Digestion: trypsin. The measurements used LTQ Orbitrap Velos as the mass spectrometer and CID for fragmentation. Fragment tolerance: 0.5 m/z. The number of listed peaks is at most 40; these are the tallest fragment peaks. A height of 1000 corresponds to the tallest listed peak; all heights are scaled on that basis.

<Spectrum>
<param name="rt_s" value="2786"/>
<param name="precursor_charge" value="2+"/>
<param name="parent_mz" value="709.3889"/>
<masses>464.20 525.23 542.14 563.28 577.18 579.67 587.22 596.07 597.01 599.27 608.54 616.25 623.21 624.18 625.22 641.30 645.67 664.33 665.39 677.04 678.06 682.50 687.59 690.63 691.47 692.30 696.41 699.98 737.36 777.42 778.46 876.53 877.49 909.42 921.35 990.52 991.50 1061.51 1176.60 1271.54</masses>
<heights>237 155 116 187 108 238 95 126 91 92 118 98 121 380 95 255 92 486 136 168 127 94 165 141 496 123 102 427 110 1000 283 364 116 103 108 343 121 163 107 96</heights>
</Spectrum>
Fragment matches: 464.20 -> y4 | 563.28 -> y5 +V | 664.33 -> y6 +T | 777.42 -> y7 +I | 876.53 -> y8 +V | 990.52 -> y9 +N | 1061.51 -> y10 +A | 1176.60 -> y11 +D | 542.14 -> b6 | 641.30 -> b7 +V | 1271.54 -> b13 | 525.23 -> b6-NH3 | 623.21 -> b7-H2O | 737.36 -> b8-NH3 | 624.18 -> y12++ or b7-NH3 | 699.98 -> precursor-H2O++ | 665.39 -> y6 13C | 778.46 -> y7 13C | 877.49 -> y8 13C | 991.50 -> y9 13C
Best hit: VAADANVITVM[Oxidation]VAK 0.99
PTMs: oxidation on M11
Chemical formula: C61H108N16O20S
Theoretical neutral mass: 1416.7647 Da
Precursor mass error: -1.0 ppm